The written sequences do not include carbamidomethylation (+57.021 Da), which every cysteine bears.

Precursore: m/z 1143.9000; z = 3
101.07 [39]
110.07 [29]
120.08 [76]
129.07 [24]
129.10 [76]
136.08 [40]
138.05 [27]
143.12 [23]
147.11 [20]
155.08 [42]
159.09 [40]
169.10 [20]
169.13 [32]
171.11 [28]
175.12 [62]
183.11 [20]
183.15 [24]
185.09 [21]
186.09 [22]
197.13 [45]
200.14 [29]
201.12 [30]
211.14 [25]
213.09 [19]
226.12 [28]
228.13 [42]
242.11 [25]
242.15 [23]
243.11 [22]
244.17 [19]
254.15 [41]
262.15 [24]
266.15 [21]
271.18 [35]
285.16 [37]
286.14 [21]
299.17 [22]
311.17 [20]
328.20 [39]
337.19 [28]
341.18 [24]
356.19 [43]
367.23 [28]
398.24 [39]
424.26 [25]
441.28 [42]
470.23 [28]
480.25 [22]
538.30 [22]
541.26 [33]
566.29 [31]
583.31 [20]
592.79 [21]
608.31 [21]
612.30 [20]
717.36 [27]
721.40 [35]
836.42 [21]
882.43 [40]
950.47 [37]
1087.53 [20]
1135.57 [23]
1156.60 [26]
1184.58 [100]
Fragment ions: 101.07 a(2)+ | 110.07 imm H | 120.08 imm F | 129.07 b(2)+ | 159.09 imm W | 175.12 y(1)+ | 186.09 b(3)+ | 228.13 internal GGL | 262.15 y(2)+ | 271.18 a(4)+ | 285.16 internal GIN | 299.17 b(4)+ | 328.20 a(5)+ | 356.19 b(5)+ | 480.25 y(4)+ | 566.29 b(7)-NH3+ | 583.31 b(7)+ | 592.79 y(10)++ | 608.31 y(5)+ | 721.40 y(6)+ | 836.42 y(7)+ | 950.47 y(8)+ | 1087.53 y(9)+ | 1184.58 y(10)+
Interpretation: AGGLGINLATADTVIIFDSDWNPHNDIQAFSR as its M+1 isotope
Estimated confidence: 0.75
Could also be: AGGLGINLATADTVIIFDSDWN(deam)PHNDIQAFSR (0.15)
From protein: Chromodomain-helicase-DNA-binding protein 3 (CHD3, Q12873) | Residues: 1138-1169 | Taxon: Homo sapiens | Measured neutral mass: 3428.678 Da (M+1 peak)

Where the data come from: Sample species: Homo sapiens. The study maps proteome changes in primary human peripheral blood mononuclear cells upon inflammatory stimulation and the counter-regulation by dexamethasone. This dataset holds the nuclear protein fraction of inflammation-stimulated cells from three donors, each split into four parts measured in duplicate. Experimental condition: material: peripheral blood mononuclear cells; treatment: inflammatory stimulation; extract: nuclear proteins; method: Q Exactive LC-MS/MS. Digestion enzyme: trypsin. Fragmentation was carried out by HCD.